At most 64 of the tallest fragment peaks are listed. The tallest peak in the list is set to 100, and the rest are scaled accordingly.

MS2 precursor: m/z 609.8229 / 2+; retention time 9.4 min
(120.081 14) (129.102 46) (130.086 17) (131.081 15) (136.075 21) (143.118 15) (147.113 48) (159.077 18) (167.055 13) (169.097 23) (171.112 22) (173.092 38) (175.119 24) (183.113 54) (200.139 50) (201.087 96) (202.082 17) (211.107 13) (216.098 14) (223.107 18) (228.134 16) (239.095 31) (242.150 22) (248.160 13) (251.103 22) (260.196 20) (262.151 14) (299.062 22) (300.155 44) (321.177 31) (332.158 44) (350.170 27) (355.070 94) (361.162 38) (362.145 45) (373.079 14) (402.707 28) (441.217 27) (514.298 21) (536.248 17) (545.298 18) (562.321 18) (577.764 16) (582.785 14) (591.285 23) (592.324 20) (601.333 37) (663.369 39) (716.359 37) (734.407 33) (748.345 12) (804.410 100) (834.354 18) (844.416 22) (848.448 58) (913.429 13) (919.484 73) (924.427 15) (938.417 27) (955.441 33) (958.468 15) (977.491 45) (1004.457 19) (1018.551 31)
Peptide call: AEVANATSQVTK
How sure: 99%
Close rivals: none in contention
Molecular formula: C50H87N15O20
Calculated monoisotopic mass: 1217.6252 Da
Precursor error: +5.0 ppm
Bonds covered: 8 of 11
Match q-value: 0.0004
Measured neutral mass: 1217.631 Da
Order not shown by the fragments: A1-E2, S8-V10
Labelled peaks: y1+ 147.11; y2+ 248.16; y5+ 562.32; y6+ 663.37; y7+ 734.41; y8+ 848.45; y9+ 919.48; y10+ 1018.55; b2+ 201.09; b3+ 300.16; y1-H2O+ 129.10; y1-NH3+ 130.09; y5-NH3+ 545.30; a2+ 173.09

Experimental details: Sample species: Stylophora pistillata. Proteins were proteolysed with trypsin. Fragmentation method: HCD.